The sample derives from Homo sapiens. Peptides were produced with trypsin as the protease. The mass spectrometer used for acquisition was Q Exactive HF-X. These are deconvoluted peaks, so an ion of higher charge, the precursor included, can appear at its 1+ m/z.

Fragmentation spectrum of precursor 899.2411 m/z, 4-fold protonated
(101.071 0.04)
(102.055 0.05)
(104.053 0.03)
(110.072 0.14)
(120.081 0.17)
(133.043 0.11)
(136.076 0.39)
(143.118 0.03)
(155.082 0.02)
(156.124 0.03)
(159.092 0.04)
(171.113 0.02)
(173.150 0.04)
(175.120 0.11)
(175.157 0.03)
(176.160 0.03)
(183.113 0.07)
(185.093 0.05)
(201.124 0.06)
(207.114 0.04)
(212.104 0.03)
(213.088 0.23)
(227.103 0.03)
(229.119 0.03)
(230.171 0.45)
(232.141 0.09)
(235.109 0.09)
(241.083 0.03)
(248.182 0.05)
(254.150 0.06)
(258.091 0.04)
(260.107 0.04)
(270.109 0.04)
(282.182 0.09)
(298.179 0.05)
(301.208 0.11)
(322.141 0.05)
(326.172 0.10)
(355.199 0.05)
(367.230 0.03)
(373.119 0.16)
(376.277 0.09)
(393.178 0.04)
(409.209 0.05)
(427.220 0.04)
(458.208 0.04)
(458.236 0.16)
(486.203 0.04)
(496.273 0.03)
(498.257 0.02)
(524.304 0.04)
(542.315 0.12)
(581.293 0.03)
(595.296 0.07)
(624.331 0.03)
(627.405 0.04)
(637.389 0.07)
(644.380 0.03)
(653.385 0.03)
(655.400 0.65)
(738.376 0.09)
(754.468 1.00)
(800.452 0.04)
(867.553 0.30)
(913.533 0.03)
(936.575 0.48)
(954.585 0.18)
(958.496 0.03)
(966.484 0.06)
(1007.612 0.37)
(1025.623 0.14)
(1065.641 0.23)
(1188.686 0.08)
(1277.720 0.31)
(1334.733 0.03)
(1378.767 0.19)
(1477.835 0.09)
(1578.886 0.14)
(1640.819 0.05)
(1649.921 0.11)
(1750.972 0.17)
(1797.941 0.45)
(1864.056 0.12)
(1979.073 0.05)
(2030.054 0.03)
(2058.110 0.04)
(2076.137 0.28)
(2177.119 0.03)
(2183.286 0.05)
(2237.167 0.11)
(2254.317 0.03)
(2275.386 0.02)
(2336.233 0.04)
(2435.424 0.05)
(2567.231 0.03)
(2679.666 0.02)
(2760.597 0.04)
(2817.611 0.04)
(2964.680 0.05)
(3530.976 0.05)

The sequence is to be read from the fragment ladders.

Charge 4+ and m/z 899.2411 put the neutral mass of the precursor at 3592.935 Da.

y series, reading in from the C-terminus, initial value water plus a proton (19.018):
y1 175.120: +156.102 = R
y2 232.141: +57.021 = G
y4 458.236: +226.095 = a gap, perhaps E + P
y5 595.296: +137.060 = H
y7 1065.641: +470.345 = a gap, perhaps K(+229.16) + L/I
y9 1277.720: +212.079 = a gap, perhaps D + P
y10 1378.767: +101.047 = T
y11 1477.835: +99.068 = V
y12 1578.886: +101.051 = T
y13 1649.921: +71.035 = A
y14 1750.972: +101.051 = T
y15 1864.056: +113.084 = L/I
y16 1979.073: +115.017 = D
y17 2076.137: +97.064 = P
MH+ exceeds the last y ion by 1517.81, corresponding to a gap of unknown composition

With a proton (1.007) as the starting point, the b ladder from the N-terminus reads:
b1 301.208: +300.201 = A with the terminal +229.16
b(n) 542.315: +241.107 = a gap of unknown composition
b(n) 655.400: +113.085 = L/I
b(n) 754.468: +99.068 = V
b(n) 867.553: +113.085 = L/I
b(n) 954.585: +87.032 = S
b(n) 1025.623: +71.038 = A
b(n) 1188.686: +163.063 = Y

Joining the ladders at b 1188.686 and y 2076.137: 330.13 = a gap of unknown composition

So far the sequence reads [+229.1629]-A[241.107 Da]LVLSAY[330.13 Da]PDLTATVT[212.079 Da][470.345 Da]H[226.095 Da]GR, with masses in place of the unread parts. L = Leu or Ile.

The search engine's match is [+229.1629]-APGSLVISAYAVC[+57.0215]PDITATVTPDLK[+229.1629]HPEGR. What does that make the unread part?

The gap of 241.107 is PGS, calculated 241.106.
The gap of 330.13 is AVC[+57.0215], calculated 330.136.
The gap of 212.079 is PD, calculated 212.080.
The gap of 470.345 is LK[+229.1629], calculated 470.342.
The gap of 226.095 is PE, calculated 226.095.
The whole peptide comes to 3592.933 Da, against 3592.935 measured.

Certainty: near certain
Peaks accounted for: 754.468 (b6) | 655.400 (b5) | 936.575 (b8-H2O) | 230.171 (whole tag) | 136.076 (Imm-Y) | 1007.612 (b9-H2O) | 1277.720 (y9) | 867.553 (b7) | 2076.137 (y17) | 213.088 (internal-PD) | 1065.641 (y7) | 1378.767 (y10) | 954.585 (b8) | 1750.972 (y14) | 458.236 (y4) | 373.119 (internal-C[+57.0215]PD) | 1578.886 (y12) | 110.072 (Imm-H) | 1025.623 (b9) | 1864.056 (y15) | 542.315 (b4) | 301.208 (b1) | 133.043 (Imm-C(cam)) | 175.120 (y1) | 1649.921 (y13) | 326.172 (internal-PDI) | 232.141 (y2) | 235.109 (internal-AY) | 1477.835 (y11) | 1188.686 (b10) | 183.113 (internal-SL-H2O) | 595.296 (y5) | 637.389 (b5-H2O) | 201.124 (internal-SL) | 298.179 (internal-VTP) | 185.093 (internal-PD-CO) | 355.199 (internal-PGSL) | 322.141 (internal-SAY) | 102.055 (Imm-E) | 1979.073 (y16) | 524.304 (b4-H2O) | 260.107 (internal-VC[+57.0215]) | 627.405 (a5) | 427.220 (internal-PDIT) | 258.091 (internal-C[+57.0215]P) | 2058.110 (y17-H2O) | 207.114 (internal-AY-CO) | 486.203 (internal-C[+57.0215]PDI) | 393.178 (internal-SAYA) | 227.103 (internal-PE) | 229.119 (internal-DI) | 143.118 (internal-AV-CO) | 155.082 (internal-PG) | 171.113 (internal-AV) | 498.257 (internal-PDITA)